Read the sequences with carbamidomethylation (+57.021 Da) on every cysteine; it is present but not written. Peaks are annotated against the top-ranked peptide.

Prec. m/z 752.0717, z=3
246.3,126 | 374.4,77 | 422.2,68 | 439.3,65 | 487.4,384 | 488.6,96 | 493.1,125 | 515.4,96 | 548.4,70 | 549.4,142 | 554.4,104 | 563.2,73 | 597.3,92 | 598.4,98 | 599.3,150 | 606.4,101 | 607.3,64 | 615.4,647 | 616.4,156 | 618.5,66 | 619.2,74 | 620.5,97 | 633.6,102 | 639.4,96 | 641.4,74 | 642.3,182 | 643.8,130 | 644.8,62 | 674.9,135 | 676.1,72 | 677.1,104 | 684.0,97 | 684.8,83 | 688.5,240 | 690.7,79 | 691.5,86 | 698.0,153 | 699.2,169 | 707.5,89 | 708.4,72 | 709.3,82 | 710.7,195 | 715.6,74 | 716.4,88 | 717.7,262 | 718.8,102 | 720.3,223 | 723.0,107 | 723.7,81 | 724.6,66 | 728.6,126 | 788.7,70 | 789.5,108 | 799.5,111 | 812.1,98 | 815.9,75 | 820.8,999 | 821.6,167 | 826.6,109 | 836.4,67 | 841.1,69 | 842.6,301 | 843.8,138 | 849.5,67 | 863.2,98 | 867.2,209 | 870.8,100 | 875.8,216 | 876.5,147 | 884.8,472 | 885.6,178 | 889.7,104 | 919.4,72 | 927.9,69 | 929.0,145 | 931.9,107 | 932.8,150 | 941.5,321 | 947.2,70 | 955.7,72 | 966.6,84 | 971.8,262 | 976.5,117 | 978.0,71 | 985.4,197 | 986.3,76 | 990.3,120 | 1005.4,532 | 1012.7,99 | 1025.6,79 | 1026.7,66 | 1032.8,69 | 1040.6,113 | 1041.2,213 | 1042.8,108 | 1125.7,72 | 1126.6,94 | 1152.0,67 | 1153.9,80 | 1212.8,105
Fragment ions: {"y2+": 246.3, "y3+": 374.4, "y4+": 487.4, "y4+ isotope": 488.6, "y5+": 615.4, "y5+ isotope": 616.4, "b6+ or b12++": 642.3, "y6+": 728.6, "b15++": 820.8, "y7+": 842.6, "y7+ isotope": 843.8, "b16++ or b8+": 884.8, "b17++": 941.5, "y8+": 971.8, "y17++": 985.4, "b18++": 1005.4, "b9+": 1012.7, "b19++": 1040.6, "y9+": 1042.8, "b10+": 1125.7, "b11+": 1212.8}
Shortlist:
1) GEVLDKLEQLSAENLQLQAR (secure)
Elemental formula: C96H164N28O34
Monoisotopic mass: 2253.1965 Da
Precursor mass error: -1.4 ppm
Matched intensity: 40%
Backbone bonds with an ion: 12 of 19
Organism: Drosophila melanogaster
Neutral mass: 2253.193 Da

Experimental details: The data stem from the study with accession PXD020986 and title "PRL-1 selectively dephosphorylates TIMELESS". Organism: Drosophila melanogaster. Conditions of this sample: strain: S2; material: cells, immunoprecipitated gel band. enzyme=trypsin. Instrument = LTQ Orbitrap Elite; fragmentation = CID. Fragment masses are of low resolution, good to about 0.5 m/z.